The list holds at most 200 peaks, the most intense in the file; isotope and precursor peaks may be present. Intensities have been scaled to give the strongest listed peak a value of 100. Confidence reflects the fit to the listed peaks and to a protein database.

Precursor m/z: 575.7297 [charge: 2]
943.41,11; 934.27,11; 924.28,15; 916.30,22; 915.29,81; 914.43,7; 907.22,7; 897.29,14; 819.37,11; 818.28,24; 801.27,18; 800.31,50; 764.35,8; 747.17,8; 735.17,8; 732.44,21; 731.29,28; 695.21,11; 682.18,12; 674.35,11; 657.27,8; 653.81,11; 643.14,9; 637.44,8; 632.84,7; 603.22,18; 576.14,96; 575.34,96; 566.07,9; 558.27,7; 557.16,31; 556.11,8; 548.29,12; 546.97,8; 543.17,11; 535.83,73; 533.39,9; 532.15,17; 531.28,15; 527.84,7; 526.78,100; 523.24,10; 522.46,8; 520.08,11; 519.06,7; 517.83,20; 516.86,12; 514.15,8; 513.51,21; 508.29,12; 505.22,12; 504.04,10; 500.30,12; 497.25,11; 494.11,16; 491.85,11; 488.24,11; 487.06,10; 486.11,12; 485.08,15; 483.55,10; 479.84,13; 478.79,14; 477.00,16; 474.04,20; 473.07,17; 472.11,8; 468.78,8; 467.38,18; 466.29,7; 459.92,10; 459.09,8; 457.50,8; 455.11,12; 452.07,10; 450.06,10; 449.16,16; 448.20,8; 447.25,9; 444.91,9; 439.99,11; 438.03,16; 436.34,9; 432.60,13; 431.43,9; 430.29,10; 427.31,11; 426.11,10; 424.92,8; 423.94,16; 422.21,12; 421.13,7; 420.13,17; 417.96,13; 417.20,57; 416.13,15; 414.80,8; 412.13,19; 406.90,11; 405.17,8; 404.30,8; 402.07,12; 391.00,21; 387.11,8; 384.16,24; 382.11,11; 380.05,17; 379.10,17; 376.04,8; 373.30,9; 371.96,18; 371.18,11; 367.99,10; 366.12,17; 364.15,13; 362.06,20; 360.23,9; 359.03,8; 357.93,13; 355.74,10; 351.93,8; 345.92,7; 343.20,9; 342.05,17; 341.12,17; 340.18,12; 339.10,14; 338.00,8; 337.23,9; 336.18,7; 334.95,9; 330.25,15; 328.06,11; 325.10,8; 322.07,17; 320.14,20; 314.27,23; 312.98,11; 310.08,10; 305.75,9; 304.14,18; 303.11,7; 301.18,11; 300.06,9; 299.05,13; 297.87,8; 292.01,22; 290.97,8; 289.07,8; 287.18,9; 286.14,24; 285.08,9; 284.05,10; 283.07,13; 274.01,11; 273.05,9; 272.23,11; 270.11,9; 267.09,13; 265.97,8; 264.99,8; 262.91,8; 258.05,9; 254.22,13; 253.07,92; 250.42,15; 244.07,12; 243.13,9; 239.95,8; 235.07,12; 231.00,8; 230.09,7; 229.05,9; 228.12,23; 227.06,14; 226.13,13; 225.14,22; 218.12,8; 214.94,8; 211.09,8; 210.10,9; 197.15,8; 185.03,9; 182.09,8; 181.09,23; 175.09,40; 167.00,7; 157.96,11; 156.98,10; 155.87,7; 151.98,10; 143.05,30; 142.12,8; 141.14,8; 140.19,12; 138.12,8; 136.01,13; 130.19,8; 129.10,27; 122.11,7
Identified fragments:
175.09 → y1 +R
304.14 → y2 +E
417.20 → y3 +L
532.15 → y4 +D
603.22 → y5 +A
674.35 → y6 +A
731.29 → y7 +G
253.07 → b2 +HD
420.13 → b3 +S[Phospho]
477.00 → b4 +G
800.31 → y8-H3PO4
915.29 → y9-H3PO4
235.07 → b2-H2O
322.07 → b3-H3PO4
402.07 → b3-H2O
379.10 → b4-H3PO4
459.09 → b4-H2O
225.14 → a2
526.78 → parent-H3PO4^2
801.27 → y8-H3PO4 13C
916.30 → y9-H3PO4 13C
Assignment: HDS[Phospho]GAADLER, secure
Formula: C42H68N15O21P | Monoisotopic mass: 1149.4452 Da | Intensity explained: 23% | Cleavages seen: 8 of 9 | From protein: Huntingtin-interacting protein K (Hypk, Q9CR41) | Location: 28-37 | Organism: Mus musculus | Residues whose order the peaks leave open: H1-D2

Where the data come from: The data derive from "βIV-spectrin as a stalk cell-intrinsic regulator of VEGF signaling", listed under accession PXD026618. The material is from Mus musculus. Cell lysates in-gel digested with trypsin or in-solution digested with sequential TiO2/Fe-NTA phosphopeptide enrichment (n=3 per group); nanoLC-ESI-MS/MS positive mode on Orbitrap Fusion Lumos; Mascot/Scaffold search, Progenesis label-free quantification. For these measurements the instrument was Orbitrap Fusion Lumos. Low-resolution MS/MS; allow 0.5 m/z on fragment masses.